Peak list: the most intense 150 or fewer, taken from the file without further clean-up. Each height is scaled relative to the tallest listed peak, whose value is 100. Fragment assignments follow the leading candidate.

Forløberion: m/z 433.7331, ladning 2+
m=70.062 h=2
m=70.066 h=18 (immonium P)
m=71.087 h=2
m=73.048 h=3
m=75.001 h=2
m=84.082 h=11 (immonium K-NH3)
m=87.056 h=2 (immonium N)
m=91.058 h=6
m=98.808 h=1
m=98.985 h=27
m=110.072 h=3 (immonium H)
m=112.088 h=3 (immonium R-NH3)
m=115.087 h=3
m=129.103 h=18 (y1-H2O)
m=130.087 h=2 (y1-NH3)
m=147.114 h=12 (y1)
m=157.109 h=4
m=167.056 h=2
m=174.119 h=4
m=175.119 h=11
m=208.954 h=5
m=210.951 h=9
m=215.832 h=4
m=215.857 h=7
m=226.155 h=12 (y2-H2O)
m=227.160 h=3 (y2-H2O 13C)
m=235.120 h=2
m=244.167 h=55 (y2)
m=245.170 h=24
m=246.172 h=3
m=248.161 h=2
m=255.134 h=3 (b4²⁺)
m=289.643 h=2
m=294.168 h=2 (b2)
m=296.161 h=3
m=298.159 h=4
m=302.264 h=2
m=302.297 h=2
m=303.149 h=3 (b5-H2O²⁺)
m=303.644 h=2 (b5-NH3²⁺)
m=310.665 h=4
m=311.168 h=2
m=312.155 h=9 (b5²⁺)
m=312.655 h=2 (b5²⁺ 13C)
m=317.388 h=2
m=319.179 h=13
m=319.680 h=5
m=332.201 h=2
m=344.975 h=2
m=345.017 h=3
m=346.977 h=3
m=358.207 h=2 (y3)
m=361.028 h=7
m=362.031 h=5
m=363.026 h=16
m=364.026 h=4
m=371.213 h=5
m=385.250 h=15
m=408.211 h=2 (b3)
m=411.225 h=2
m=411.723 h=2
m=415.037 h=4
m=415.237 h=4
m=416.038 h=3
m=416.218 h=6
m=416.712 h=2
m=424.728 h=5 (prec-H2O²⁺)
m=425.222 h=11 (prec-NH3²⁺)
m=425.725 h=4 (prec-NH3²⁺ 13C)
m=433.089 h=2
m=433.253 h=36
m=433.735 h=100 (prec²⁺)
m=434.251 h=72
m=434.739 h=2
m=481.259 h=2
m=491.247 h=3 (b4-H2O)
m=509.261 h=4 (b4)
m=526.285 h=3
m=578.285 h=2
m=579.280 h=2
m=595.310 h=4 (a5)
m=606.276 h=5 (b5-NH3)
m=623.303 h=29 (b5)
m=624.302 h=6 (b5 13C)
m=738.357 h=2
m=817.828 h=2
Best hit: RHNTNPK
Certainty: 98%
Mods: none
Formula: C35H59N15O11
Explained intensity: 47%
Bond coverage: 5 of 6
Protein match: 60S ribosomal protein L13a (Esi_0008_0066, D7G6W9)
Precursor neutral mass: 865.452 Da

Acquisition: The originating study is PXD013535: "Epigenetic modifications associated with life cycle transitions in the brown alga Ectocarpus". Sample: Ectocarpus siliculosus. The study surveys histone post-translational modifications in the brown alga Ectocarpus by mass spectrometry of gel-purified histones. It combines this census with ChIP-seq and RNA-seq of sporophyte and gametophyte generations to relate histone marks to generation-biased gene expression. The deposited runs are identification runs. Recorded for this sample: strain: Ec32; material: histones from isolated nuclei; extract: acid-extracted histones, SDS-PAGE gel band, protease digest. The digesting enzyme was trypsin. MS/MS on Q Exactive HF-X, fragmentation by HCD.